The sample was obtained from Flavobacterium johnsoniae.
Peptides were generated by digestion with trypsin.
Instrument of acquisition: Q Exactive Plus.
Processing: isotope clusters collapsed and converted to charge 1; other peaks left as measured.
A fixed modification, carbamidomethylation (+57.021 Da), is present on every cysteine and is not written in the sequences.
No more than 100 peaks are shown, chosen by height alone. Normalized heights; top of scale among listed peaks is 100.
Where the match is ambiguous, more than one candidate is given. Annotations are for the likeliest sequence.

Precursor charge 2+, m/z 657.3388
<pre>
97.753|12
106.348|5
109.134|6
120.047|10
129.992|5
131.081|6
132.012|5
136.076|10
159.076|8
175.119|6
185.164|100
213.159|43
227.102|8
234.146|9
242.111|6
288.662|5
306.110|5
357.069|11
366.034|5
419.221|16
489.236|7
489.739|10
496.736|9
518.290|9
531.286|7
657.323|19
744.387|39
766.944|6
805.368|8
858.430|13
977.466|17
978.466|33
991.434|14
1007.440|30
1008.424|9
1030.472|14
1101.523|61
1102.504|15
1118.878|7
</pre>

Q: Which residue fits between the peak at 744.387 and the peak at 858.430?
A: With a residue mass of 114.043, asparagine (N) matches the gap of 114.043.

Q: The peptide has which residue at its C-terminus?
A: Lysine, written K.

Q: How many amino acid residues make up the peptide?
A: It contains 13 residues.

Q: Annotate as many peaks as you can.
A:
234.15 → y2
419.22 → y4
518.29 → y5
744.39 → y7
858.43 → y8
1030.47 → y10
1101.52 → y11
213.16 → b2
185.16 → a2
131.08 → int AS-CO
159.08 → int AS
227.10 → int PE

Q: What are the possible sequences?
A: LVAGDNPEVNASK [almost certain, 99%]

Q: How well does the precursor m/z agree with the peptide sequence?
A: The calculated m/z equals 657.3384; accordingly, the error equals +0.6 ppm.